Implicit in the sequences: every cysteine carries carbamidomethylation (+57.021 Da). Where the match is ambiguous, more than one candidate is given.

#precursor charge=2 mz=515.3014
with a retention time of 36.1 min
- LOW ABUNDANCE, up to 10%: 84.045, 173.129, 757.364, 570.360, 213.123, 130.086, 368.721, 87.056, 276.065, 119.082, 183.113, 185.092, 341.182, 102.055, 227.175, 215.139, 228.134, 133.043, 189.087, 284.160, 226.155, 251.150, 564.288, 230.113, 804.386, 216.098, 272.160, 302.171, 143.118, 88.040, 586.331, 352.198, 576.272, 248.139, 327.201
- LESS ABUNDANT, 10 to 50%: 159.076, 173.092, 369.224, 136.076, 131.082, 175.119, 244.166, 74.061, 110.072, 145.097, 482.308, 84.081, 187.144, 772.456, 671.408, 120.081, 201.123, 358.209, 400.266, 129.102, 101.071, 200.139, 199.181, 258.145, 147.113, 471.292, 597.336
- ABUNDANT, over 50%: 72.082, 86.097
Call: SAVTTVINPK
Match confidence: secure
Mods: none; Mass error: +1.6 ppm; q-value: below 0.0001; Measured neutral mass: 1028.588 Da
Peaks accounted for:
| m/z | ion |
|---|---|
| 147.113 | y1 |
| 244.166 | y2 |
| 358.209 | y3 |
| 471.292 | y4 |
| 570.360 | y5 |
| 671.408 | y6 |
| 772.456 | y7 |
| 159.076 | b2 |
| 258.145 | b3 |
| 129.102 | y1-H2O |
| 130.086 | y1-NH3 |
| 226.155 | y2-H2O |
| 327.201 | y6-H2O++ |
| 341.182 | b4-H2O |
| 131.082 | a2 |
| 173.129 | internal VT-CO |
| 183.113 | internal VT-H2O |
| 200.139 | internal IN-CO |
| 201.123 | internal VT |
| 228.134 | internal IN |
| 272.160 | internal AVT |
| 284.160 | internal VTT-H2O |
| 302.171 | internal VTT |
| 72.082 | Imm-V |
| 74.061 | Imm-T |
| 84.081 | Imm-K-NH3 |
| 86.097 | Imm-L/I |
| 87.056 | Imm-N |

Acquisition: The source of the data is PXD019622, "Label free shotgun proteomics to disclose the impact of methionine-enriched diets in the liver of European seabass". Sample species: Dicentrarchus labrax. Sample conditions: material: liver; time: 85 days of feeding. Digestion protease: trypsin. What were the spectra measured on? Q Exactive.